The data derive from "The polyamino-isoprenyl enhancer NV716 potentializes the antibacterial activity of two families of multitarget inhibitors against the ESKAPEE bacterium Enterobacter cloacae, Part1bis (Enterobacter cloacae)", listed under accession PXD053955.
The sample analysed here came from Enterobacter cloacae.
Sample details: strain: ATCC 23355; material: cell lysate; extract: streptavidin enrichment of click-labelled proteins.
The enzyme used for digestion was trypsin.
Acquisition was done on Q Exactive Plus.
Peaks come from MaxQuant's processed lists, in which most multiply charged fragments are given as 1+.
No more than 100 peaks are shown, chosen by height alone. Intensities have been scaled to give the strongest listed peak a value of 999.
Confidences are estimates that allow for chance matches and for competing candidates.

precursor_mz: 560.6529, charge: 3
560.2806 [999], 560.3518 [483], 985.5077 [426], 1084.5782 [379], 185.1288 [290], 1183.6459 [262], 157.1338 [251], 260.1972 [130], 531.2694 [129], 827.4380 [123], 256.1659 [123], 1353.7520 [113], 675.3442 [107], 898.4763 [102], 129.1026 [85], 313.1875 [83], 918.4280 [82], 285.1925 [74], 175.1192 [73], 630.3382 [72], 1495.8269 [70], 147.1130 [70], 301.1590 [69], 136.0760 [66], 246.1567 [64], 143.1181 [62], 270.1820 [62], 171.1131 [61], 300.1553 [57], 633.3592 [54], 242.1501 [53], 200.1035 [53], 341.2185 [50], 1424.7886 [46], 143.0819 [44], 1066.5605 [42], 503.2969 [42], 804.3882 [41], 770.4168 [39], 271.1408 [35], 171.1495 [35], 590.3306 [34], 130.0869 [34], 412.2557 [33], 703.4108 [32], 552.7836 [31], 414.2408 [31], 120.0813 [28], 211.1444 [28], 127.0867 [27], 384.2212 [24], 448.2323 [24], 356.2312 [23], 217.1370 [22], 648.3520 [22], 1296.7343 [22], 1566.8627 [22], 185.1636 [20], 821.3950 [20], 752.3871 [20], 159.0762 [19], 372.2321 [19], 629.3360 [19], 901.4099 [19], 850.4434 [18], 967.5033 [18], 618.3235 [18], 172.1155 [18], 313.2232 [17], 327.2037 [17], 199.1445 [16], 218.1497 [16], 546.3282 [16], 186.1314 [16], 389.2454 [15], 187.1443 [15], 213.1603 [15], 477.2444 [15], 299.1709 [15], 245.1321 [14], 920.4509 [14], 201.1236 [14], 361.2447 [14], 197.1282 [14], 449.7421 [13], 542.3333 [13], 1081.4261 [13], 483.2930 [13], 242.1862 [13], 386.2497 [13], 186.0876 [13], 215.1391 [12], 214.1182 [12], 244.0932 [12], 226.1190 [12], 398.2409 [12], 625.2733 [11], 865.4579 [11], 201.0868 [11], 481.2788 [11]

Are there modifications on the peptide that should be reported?
No modification to report.

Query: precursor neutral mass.
The neutral mass is 1678.937 Da, from (m/z − 1.00728) × 3.

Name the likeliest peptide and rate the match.
LAAAGIVVSAGHSNATLK, firm

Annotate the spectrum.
{"147.1130": "y1", "260.1972": "y2", "361.2447": "y3", "546.3282": "y5", "633.3592": "y6", "770.4168": "y7", "827.4380": "y8", "898.4763": "y9", "449.7421": "y9++", "985.5077": "y10", "1084.5782": "y11", "1183.6459": "y12", "1296.7343": "y13", "1353.7520": "y14", "1424.7886": "y15", "1495.8269": "y16", "1566.8627": "y17", "185.1288": "b2", "256.1659": "b3", "327.2037": "b4", "384.2212": "b5", "129.1026": "y1-H2O", "130.0869": "y1-NH3", "242.1862": "y2-H2O", "967.5033": "y10-H2O", "1066.5605": "y11-H2O", "157.1338": "a2", "356.2312": "a5", "143.0819": "internal AA", "143.1181": "internal GI-CO", "159.0762": "internal SA", "171.1131": "internal GI", "171.1495": "internal VV-CO", "185.1636": "internal IV-CO", "186.0876": "internal NA", "187.1443": "internal TL-CO", "197.1282": "internal TL-H2O", "199.1445": "internal VV", "200.1035": "internal AAG", "213.1603": "internal IV", "214.1182": "internal AAA", "215.1391": "internal TL", "242.1501": "internal AGI", "270.1820": "internal GIV", "271.1408": "internal AAAG", "313.1875": "internal AAGI", "341.2185": "internal AGIV", "172.1155": "internal GI iso1", "186.1314": "b2 iso1"}

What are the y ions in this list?
y1, y2, y3, y5, y6, y7, y8, y9, y10, y11, y12, y13, y14, y15, y16 and y17.

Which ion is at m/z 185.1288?
m/z 185.1288 corresponds to b2, i.e. the first 2 residues (LA), charge 1+.